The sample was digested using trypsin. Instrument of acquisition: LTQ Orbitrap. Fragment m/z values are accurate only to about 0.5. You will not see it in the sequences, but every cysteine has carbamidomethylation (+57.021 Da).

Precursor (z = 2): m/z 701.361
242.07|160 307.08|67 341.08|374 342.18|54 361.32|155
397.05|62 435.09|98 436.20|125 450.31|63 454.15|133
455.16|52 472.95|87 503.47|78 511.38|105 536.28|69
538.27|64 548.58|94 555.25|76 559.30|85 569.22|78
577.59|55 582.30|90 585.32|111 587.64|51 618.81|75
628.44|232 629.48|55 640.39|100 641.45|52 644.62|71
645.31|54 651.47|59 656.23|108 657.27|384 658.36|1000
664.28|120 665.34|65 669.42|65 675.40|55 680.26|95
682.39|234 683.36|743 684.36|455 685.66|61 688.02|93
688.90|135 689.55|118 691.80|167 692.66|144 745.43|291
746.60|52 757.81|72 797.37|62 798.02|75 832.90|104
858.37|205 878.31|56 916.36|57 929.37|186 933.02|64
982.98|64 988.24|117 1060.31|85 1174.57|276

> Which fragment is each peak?
472.95 [b4], 511.38 [y5], 582.30 [y6], 640.39 [b6-NH3], 641.45 [b6-NH3 13C], 657.27 [b6], 745.43 [y7], 746.60 [y7 13C], 858.37 [y8], 929.37 [y9], 1060.31 [y10], 1174.57 [y11]

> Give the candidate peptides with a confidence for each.
* VQNMALYADVSGK(+6), near certain